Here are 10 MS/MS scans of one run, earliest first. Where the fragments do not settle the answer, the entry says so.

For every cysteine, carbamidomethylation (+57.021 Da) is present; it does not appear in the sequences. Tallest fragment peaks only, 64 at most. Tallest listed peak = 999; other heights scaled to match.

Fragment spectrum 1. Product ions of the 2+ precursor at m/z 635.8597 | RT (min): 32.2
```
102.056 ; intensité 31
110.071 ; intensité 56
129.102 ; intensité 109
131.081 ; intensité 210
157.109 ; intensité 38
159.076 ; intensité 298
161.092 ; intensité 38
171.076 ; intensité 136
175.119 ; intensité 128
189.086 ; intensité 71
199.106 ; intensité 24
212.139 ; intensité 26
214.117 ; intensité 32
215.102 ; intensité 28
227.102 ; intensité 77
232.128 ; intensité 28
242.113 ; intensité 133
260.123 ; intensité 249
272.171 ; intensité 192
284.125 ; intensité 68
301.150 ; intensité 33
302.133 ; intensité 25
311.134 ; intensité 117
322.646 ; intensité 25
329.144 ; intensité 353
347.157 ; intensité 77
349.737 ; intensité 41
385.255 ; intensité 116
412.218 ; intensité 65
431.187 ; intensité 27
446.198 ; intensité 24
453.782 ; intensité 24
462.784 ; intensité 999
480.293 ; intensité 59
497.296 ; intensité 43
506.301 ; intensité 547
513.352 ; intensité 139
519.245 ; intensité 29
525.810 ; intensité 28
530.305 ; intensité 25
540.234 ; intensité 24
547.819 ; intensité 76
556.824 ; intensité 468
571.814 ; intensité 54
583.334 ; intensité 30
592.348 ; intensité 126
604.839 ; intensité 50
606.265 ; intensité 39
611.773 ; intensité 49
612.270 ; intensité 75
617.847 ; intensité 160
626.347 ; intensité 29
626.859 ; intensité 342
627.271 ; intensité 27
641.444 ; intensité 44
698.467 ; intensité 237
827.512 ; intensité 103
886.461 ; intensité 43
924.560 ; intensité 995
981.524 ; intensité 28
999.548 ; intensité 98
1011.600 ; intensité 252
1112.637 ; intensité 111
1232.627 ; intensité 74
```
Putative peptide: SATSPEGKKLPR (confidence 99%)
Formula: C54H95N17O18; Protein: Elongation factor 2 (EEF2, P13639)
Assignments: {"462.784": "y8++", "924.560": "y8", "506.301": "y9++", "556.824": "y10++", "329.144": "b4-H2O", "626.859": "p-H2O++", "159.076": "b2", "1011.600": "y9", "260.123": "b3", "698.467": "y6", "131.081": "a2", "272.171": "y2", "513.352": "y4", "171.076": "int(TS-H2O)", "242.113": "b3-H2O", "175.119": "y1", "592.348": "y11++", "385.255": "y3", "1112.637": "y10", "827.512": "y7", "999.548": "b10", "227.102": "int(PE)", "347.157": "b4", "547.819": "y10-H2O++", "189.086": "int(TS)", "284.125": "int(PEG)", "412.218": "int(PEGK)", "641.444": "y5", "886.461": "b9", "497.296": "y9-H2O++", "349.737": "y6++", "161.092": "int(TS-CO)", "157.109": "y1-H2O", "102.056": "imm. E", "583.334": "y11-H2O++", "232.128": "a3", "199.106": "int(PE-CO)", "453.782": "y8-H2O++"}

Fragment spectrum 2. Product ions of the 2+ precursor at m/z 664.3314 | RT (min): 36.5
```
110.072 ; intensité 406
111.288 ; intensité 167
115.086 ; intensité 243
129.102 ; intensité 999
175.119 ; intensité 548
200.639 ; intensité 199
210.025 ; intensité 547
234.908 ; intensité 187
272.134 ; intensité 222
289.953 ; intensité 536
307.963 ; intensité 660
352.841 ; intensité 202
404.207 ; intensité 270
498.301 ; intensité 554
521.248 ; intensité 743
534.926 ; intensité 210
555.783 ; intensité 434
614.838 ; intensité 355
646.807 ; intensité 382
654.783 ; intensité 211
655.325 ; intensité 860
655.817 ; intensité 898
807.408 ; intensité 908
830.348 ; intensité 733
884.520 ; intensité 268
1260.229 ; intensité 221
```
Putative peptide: IIRDHGDMTNR (confidence 90%)
Formula: C53H90N20O18S
Assignments: {"807.408": "b7", "655.817": "p-NH3++", "655.325": "p-H2O++", "521.248": "y4", "830.348": "y7", "498.301": "b4", "175.119": "y1", "110.072": "imm. H", "404.207": "b7++", "272.134": "y2-NH3"}

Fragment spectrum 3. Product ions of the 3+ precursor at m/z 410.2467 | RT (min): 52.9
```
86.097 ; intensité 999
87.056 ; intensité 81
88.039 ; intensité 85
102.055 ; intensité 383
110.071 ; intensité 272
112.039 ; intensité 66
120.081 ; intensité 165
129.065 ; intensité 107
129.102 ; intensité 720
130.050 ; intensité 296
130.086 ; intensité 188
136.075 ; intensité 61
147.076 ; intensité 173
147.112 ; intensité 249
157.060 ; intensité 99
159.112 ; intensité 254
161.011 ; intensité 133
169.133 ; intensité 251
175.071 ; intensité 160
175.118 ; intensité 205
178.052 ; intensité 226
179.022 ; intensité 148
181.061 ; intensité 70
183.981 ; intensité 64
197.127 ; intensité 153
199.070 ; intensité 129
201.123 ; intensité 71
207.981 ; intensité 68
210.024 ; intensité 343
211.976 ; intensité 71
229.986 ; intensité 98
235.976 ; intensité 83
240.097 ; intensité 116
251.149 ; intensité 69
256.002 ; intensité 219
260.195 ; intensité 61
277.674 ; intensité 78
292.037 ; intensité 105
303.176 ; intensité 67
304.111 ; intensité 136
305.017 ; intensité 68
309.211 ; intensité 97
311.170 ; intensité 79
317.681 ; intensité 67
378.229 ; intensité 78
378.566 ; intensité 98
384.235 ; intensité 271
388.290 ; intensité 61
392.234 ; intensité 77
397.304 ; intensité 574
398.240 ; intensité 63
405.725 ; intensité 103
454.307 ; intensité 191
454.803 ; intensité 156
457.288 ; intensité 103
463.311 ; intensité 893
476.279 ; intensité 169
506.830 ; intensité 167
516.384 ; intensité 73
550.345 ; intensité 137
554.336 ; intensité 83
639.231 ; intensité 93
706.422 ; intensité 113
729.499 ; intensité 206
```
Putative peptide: [+42.0106]-SSSPVNVKKLK (confidence 99%)
Formula: C54H97N15O17
Assignments: {"86.097": "imm. L/I", "463.311": "y8++", "129.102": "y1-H2O", "102.055": "a1", "130.050": "b1", "147.112": "y1", "729.499": "y6", "130.086": "y1-NH3", "506.830": "y9++", "454.803": "y8-NH3++", "550.345": "y10++", "304.111": "b3", "199.070": "b2-H2O", "309.211": "y8+++", "87.056": "imm. N", "311.170": "int(PVN)", "516.384": "y4", "388.290": "y3", "260.195": "y2"}

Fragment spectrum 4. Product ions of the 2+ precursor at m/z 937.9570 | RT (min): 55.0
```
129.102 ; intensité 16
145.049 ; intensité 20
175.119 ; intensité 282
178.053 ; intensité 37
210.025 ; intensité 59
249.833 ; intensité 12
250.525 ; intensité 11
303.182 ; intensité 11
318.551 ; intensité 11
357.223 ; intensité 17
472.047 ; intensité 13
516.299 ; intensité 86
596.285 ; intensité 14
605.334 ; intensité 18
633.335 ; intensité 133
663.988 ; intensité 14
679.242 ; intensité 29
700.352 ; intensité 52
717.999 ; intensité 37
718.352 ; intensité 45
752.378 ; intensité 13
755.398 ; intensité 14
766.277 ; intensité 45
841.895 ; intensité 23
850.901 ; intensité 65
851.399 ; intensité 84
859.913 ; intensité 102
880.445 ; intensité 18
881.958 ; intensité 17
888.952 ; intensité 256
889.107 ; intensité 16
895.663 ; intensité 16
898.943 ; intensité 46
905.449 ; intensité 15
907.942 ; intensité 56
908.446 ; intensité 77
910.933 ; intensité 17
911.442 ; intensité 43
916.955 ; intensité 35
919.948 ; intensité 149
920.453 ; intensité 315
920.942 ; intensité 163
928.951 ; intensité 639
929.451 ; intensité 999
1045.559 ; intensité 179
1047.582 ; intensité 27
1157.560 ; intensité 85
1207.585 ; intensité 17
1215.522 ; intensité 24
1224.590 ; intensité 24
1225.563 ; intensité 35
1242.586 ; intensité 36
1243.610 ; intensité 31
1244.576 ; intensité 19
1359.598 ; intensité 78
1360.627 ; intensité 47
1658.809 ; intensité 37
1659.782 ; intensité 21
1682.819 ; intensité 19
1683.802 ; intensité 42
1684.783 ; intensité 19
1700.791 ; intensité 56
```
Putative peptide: LSRFEPPQSDSDGQRR (confidence 90%)
Formula: C77H123N27O28
Assignments: {"929.451": "p-NH3++", "928.951": "p-H2O++", "175.119": "y1", "633.335": "b5", "516.299": "y4", "1157.560": "b10", "851.399": "b15++ iso1", "1359.598": "b12", "850.901": "b15++", "1700.791": "b15", "700.352": "y6-H2O", "718.352": "y6", "1242.586": "y11", "1225.563": "y11-NH3", "841.895": "b15-H2O++", "1244.576": "b11", "357.223": "b3"}

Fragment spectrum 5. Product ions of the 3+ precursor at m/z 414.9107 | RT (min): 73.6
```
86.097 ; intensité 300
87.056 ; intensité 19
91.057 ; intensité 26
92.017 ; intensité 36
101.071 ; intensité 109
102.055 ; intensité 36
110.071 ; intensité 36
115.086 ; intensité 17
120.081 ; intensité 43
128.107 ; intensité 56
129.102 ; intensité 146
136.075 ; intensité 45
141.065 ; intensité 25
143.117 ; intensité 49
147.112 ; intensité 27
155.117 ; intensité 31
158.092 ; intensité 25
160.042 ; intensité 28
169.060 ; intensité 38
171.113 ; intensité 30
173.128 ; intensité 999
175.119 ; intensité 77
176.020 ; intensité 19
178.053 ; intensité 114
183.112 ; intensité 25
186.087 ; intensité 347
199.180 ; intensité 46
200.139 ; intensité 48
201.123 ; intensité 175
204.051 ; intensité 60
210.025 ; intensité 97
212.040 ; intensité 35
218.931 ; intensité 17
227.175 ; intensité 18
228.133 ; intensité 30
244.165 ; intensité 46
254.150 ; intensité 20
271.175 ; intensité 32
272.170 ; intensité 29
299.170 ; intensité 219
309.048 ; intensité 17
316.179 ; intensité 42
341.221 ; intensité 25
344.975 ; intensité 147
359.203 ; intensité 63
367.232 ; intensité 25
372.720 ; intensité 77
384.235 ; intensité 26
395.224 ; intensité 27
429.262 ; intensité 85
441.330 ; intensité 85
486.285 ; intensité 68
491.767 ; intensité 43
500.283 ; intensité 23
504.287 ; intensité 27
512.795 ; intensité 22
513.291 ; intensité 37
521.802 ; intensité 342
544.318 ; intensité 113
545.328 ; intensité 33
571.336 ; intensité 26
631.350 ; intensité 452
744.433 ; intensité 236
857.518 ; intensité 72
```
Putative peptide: TVANLLSGKSPR (confidence 99%)
Formula: C53H95N17O17; Protein: Treacle protein (TCOF1, Q13428)
Assignments: {"173.128": "a2", "631.350": "y6", "186.087": "int(AN)", "521.802": "y10++", "86.097": "imm. L/I", "744.433": "y7", "299.170": "int(ANL)", "201.123": "b2", "544.318": "y5", "429.262": "y8++", "175.119": "y1", "372.720": "y7++", "857.518": "y8", "359.203": "y3", "143.117": "int(VA-CO)", "200.139": "int(NL-CO)", "199.180": "int(LL-CO)", "244.165": "a3", "316.179": "y6++", "513.291": "y10-NH3++", "228.133": "int(NL)", "171.113": "int(VA)", "272.170": "y2", "571.336": "y11++", "183.112": "b2-H2O", "158.092": "y1-NH3", "512.795": "y10-H2O++", "254.150": "b3-H2O", "87.056": "imm. N", "227.175": "int(LL)"}

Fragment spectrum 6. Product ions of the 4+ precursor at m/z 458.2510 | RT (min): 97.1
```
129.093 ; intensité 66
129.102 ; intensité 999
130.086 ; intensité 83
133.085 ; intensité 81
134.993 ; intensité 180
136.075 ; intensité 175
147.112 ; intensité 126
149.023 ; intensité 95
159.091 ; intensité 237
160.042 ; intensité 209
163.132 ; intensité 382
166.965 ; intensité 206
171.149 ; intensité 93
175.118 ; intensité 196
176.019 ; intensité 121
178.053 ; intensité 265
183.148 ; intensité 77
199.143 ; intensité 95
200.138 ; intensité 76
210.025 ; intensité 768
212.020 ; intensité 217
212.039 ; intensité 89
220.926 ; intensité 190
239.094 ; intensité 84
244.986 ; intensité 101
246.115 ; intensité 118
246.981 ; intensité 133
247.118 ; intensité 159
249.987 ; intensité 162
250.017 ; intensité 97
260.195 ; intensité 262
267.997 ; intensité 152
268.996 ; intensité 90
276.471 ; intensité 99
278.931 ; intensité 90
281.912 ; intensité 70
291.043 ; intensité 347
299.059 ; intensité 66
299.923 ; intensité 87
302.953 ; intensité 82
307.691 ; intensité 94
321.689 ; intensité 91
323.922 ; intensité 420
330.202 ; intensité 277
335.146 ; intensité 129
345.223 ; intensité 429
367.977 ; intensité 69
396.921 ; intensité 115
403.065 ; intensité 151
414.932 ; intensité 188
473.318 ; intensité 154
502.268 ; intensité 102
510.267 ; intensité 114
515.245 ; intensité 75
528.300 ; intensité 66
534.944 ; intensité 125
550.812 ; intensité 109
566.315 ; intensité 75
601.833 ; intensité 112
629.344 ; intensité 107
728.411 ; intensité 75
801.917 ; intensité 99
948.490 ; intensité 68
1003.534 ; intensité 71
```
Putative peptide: KVGDDIAKATGDWKGLR (confidence 99%)
Formula: C80H132N24O25
Assignments: {"345.223": "y3", "330.202": "y5++", "159.091": "imm. W", "175.118": "y1", "473.318": "y4", "534.944": "y15+++", "601.833": "y11++", "502.268": "y9++", "801.917": "y15++", "321.689": "y5-NH3++", "566.315": "y10++", "515.245": "b5", "1003.534": "y9"}

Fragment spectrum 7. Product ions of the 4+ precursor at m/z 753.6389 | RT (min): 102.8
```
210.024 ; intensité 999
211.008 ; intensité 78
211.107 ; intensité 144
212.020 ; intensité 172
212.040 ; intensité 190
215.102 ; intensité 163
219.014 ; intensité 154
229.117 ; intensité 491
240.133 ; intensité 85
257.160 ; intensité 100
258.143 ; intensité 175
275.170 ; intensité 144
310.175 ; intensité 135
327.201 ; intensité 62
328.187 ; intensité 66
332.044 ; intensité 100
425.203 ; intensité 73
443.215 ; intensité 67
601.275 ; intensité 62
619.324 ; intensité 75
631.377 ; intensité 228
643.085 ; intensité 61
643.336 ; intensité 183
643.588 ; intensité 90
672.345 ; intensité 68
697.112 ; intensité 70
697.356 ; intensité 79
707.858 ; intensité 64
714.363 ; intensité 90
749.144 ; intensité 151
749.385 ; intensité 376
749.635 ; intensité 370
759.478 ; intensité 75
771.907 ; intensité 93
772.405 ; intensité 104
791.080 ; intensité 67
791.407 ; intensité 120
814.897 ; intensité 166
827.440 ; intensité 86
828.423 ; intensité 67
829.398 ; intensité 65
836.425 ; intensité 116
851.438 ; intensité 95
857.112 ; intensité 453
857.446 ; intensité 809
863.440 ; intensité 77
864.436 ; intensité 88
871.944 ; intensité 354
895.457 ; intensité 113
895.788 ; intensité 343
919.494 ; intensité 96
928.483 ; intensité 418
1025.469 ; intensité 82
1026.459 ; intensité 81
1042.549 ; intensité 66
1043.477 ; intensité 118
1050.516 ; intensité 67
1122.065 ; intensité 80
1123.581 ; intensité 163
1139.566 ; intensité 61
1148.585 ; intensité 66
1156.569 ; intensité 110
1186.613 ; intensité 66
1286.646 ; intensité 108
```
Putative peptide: EVVDPTKCNLLAEKQYGFCKGSVIQK (confidence 99%)
Formula: C132H215N35O41S2; Protein: Alpha-2-HS-glycoprotein (AHSG, P12763)
Assignments: {"857.446": "y22+++ iso1", "229.117": "b2", "857.112": "y22+++", "928.483": "y16++", "749.385": "p-NH3++++", "749.635": "p-NH3++++ iso1", "871.944": "y15++", "895.788": "y23+++ iso1", "631.377": "y6", "258.143": "y2-NH3", "1123.581": "y10", "215.102": "int(VD)", "749.144": "p-H2O++++", "211.107": "b2-H2O", "275.170": "y2", "310.175": "b3-H2O", "1043.477": "b9", "836.425": "y14++", "895.457": "y23+++", "1156.569": "b10", "1286.646": "y11", "772.405": "y13++ iso1", "257.160": "y2-H2O", "919.494": "y8", "771.907": "y13++", "1025.469": "b9-H2O", "1026.459": "b9-NH3", "1122.065": "y19++", "863.440": "b15++", "619.324": "y16+++", "759.478": "y7", "425.203": "b4-H2O", "443.215": "b4", "791.080": "y20+++", "328.187": "b3", "707.858": "y12++", "601.275": "int(PTKCN)", "327.201": "int(PTK)"}

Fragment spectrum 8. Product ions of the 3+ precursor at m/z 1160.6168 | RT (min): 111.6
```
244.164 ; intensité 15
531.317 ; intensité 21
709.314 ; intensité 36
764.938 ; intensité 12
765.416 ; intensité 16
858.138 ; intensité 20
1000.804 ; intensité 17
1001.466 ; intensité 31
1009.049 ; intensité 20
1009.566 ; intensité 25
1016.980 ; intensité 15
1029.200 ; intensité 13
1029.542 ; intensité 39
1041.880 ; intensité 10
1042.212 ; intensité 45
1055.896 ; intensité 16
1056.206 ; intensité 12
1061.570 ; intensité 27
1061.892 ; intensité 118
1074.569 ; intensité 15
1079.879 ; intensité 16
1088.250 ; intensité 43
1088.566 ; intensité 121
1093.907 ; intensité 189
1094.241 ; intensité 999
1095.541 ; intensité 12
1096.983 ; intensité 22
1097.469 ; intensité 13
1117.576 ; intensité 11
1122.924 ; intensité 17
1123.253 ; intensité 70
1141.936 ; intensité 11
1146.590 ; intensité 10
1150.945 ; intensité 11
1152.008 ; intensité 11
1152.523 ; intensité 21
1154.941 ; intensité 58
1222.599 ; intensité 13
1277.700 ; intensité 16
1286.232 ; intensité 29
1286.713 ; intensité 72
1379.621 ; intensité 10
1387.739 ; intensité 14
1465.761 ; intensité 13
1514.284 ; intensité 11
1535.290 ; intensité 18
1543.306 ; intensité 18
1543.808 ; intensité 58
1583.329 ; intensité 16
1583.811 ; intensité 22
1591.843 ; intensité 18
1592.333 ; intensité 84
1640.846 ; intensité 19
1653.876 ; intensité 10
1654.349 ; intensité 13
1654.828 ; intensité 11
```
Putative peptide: LSPPPSQSDQLLAESSSARPQLELHLRPQAAR (confidence 60%)
Assignments: {"1093.907": "y30+++", "1286.713": "y11-NH3", "1543.808": "y28++ iso1", "1154.941": "p-NH3+++", "1286.232": "y23++", "531.317": "y9++", "1009.049": "y18++", "1591.843": "y29++", "1543.306": "y28++", "1122.924": "y31+++", "1583.329": "y29-NH3++", "1277.700": "y23-NH3++", "764.938": "y13++"}

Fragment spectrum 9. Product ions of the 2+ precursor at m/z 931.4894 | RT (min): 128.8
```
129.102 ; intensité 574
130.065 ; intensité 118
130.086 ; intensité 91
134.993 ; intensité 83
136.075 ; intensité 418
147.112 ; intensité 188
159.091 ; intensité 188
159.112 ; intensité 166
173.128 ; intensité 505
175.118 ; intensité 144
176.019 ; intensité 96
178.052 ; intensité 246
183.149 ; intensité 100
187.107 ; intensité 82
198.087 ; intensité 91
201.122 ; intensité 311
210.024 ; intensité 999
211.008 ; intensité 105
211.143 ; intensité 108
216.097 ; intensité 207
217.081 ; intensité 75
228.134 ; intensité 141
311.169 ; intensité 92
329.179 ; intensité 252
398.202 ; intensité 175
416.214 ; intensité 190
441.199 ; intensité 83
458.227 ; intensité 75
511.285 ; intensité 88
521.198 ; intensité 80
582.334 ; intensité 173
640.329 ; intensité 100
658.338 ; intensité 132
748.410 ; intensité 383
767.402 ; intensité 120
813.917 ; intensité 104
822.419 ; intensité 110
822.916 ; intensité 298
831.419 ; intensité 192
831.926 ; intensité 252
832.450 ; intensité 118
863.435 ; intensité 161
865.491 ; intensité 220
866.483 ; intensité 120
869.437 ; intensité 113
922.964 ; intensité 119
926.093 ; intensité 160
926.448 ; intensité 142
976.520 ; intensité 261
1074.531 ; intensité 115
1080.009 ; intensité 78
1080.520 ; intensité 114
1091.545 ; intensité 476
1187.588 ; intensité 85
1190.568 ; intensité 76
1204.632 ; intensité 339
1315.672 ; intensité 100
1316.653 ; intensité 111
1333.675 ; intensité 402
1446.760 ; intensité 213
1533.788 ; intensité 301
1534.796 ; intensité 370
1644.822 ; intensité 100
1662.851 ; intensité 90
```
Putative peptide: TVQSLEIDLDSMRNLK (confidence 99%)
Formula: C78H136N22O28S; Protein: Keratin, type I cytoskeletal 18 (KRT18, P05783)
Assignments: {"129.102": "y1-H2O", "173.128": "a2", "1091.545": "y9", "1333.675": "y11", "748.410": "y6", "1534.796": "y13 iso1", "1204.632": "y10", "201.122": "b2", "1533.788": "y13", "822.916": "y14-NH3++", "976.520": "y8", "329.179": "b3", "831.926": "y14++ iso1", "1446.760": "y12", "216.097": "int(QS)", "831.419": "y14++", "416.214": "b4", "147.112": "y1", "398.202": "b4-H2O", "863.435": "y7", "228.134": "int(VQ)", "658.338": "b6", "767.402": "y13++", "922.964": "p-NH3++", "1316.653": "y11-NH3", "822.419": "y14-H2O++", "640.329": "b6-H2O", "1644.822": "y14-NH3", "1315.672": "y11-H2O", "311.169": "b3-H2O", "130.086": "y1-NH3", "198.087": "int(QS-H2O)", "511.285": "b5-H2O"}

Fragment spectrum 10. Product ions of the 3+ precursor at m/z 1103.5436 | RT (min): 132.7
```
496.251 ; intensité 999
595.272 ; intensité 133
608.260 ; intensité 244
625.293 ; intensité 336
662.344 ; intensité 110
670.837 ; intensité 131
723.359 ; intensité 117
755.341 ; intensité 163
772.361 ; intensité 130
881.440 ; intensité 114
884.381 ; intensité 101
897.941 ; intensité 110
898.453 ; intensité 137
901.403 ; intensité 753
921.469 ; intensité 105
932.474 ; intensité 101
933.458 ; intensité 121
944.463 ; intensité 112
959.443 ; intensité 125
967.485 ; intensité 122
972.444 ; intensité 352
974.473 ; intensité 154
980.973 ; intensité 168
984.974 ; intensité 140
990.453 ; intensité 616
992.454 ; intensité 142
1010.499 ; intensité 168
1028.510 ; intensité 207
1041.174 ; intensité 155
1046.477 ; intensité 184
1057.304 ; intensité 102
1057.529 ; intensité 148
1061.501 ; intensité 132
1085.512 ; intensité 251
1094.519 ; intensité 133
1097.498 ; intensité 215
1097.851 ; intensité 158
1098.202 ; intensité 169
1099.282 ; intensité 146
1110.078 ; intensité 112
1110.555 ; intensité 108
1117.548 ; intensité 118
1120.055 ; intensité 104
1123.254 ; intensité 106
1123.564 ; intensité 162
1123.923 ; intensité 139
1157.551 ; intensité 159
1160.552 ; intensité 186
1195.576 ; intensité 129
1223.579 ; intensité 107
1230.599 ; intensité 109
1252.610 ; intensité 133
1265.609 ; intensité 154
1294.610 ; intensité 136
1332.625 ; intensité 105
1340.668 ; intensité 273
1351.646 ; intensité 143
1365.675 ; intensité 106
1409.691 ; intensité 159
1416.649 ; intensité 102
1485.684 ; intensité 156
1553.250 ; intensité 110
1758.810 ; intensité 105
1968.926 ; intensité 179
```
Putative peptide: KRGFEVVYMTEPIDEYCVQQLKEFDGK (confidence 90%)
Formula: C148H226N36O46S2
Assignments: {"1340.668": "b11", "1968.926": "y16", "1097.851": "p-NH3+++", "1351.646": "y11", "984.974": "y16++", "595.272": "y5", "670.837": "b11++", "723.359": "y6", "1553.250": "b25++", "897.941": "b15++", "1110.555": "b9", "1758.810": "y14"}

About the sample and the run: The study covers Homo sapiens and Mus musculus. Proteins were cut into peptides with trypsin. The mass spectrometer was Q Exactive.